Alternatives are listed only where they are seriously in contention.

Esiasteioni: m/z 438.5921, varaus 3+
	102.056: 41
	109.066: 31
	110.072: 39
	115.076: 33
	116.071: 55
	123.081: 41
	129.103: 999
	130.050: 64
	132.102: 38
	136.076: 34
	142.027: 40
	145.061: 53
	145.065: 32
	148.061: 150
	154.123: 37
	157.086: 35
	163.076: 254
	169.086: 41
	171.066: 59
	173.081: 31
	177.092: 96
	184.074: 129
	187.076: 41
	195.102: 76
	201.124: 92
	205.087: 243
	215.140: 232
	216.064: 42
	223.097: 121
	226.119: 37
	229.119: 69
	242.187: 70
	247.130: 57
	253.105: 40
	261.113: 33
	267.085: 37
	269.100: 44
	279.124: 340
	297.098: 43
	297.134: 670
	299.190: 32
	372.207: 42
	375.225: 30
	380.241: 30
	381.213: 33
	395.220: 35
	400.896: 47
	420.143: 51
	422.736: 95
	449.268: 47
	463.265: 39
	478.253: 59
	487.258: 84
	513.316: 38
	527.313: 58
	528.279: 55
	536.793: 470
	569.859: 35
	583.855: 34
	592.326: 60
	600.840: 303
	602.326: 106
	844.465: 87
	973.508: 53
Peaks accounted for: 148.061 -> y1 | 602.326 -> y5 | 844.465 -> y7 | 422.736 -> y7++ | 973.508 -> y8 | 487.258 -> y8++ | 536.793 -> y9++ | 600.840 -> y10++ | 400.896 -> y10+++ | 242.187 -> b2 | 527.313 -> b9++ | 583.855 -> b10++ | 130.050 -> y1-H2O | 478.253 -> y8-H2O++ | 528.279 -> y9-NH3++ | 592.326 -> y10-NH3++ | 102.056 -> immonium E
Proposed peptide: LKVENKNRALE
Probability correct: 99%
Other possibilities: nothing close
Modifications: none; Chemical formula: C56H100N18O18; Calculated mass: 1312.7463 Da; Precursor error: +6.2 ppm; Matched intensity: 28%; Bonds covered: 7 of 10; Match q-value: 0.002; Precursor neutral mass: 1312.754 Da; Residues the ladder does not order: N5-K6, N7-A9

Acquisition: This sample is of Mus musculus origin. No protease step here; the peptides were measured undigested. Ions fragmented via HCD.